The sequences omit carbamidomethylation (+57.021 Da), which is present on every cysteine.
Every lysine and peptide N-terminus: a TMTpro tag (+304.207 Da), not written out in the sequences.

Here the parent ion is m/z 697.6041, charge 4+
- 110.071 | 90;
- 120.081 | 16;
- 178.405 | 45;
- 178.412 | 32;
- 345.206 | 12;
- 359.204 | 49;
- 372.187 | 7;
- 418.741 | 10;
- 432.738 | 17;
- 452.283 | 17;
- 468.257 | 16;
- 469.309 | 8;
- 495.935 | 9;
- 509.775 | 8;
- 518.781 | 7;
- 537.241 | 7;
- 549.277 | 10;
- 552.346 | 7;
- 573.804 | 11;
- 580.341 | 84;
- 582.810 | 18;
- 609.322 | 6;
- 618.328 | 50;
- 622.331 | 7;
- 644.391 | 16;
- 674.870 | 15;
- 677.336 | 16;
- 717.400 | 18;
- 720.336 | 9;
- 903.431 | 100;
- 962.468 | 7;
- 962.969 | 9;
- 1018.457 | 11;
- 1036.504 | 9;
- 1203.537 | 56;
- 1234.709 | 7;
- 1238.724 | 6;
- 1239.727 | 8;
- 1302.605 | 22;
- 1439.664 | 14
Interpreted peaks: 110.071 imm H, 120.081 imm F, 359.204 b3(2+), 372.187 internal ATQA, 432.738 b4(2+), 452.283 b1, 468.257 b5(2+), 495.935 b10(3+), 509.775 b6-H2O(2+), 518.781 b6(2+), 549.277 y4, 552.346 a2, 573.804 b7-H2O(2+), 580.341 b2, 582.810 b7(2+), 609.322 b8-H2O(2+), 618.328 b8(2+), 674.870 b9(2+), 677.336 y5, 717.400 b3, 720.336 y12(2+), 903.431 y7, 962.468 y17(2+), 962.969 y17(2+) M+1, 1018.457 y8, 1203.537 y10, 1302.605 y11, 1439.664 y12
Proposed peptide: FQHFATQAIHVGQDPEQWTSR (confidence 0.99)
Calculated mass: 2786.3850 Da
Bond coverage: 15 of 20
Protein's organism: Homo sapiens
Measured neutral mass: 2786.387 Da
Order not fixed by the main ion series: G12-Q13, P15-E16, W18-R21

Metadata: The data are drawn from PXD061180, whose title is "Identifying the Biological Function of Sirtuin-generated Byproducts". The sample was prepared from Homo sapiens. For digestion, trypsin was used. Mass spectrometer Orbitrap Fusion Lumos, fragmentation HCD.